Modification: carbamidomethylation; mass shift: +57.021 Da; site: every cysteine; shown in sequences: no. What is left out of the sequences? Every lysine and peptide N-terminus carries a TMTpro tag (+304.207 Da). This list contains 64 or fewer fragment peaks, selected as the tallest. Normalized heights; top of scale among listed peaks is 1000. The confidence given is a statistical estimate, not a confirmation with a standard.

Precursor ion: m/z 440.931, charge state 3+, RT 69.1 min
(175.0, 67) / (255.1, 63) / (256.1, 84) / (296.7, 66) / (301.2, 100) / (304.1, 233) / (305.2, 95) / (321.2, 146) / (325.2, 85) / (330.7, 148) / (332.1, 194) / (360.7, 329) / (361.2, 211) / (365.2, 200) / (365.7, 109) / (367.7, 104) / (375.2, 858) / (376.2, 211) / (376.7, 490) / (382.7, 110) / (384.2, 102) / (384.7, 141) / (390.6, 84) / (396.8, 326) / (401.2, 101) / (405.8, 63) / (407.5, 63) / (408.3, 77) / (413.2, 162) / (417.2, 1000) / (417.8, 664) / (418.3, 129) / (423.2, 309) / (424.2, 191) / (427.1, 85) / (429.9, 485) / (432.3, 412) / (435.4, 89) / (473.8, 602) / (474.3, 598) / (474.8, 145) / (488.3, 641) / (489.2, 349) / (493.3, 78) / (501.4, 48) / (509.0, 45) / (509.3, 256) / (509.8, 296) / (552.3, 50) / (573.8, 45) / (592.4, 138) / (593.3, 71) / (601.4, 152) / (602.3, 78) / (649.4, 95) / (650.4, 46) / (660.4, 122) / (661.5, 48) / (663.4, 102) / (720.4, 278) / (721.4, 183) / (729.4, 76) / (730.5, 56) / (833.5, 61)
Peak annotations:
175.0 → y1
304.1 → y2
375.2 → y3
488.3 → y4
601.4 → y5
301.2 → y5^2
729.4 → y7
365.2 → y7^2
493.3 → b2
592.4 → b3
649.4 → b4
720.4 → b5
360.7 → b5^2
833.5 → b6
417.2 → b6^2
473.8 → b7^2
509.3 → b8^2
573.8 → b9^2
405.8 → y8-H2O^2
408.3 → b6-H2O^2
376.2 → y3+i
593.3 → b3+i
602.3 → y5+i
650.4 → b4+i
Possible identities:
1) STVGALLAER: 0.99
PTMs: only the fixed ones
Molecular formula: C51[13C]7H102N14[15N]2O18
Theoretical neutral mass: 1319.7734 Da
Matched intensity: 44%
Bond coverage: 8 of 9
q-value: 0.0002
Precursor neutral mass: 1319.771 Da
Order taken from the database: S1-T2

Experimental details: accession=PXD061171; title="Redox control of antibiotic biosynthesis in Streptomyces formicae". Species sampled: Streptomyces formicae. Sample details: material: whole-cell biomass; medium: SFM agar; time: 5 days growth. Digestion: trypsin. Fragment spectra were generated by CID and measured on Orbitrap Eclipse. Fragment tolerance: 0.5 m/z.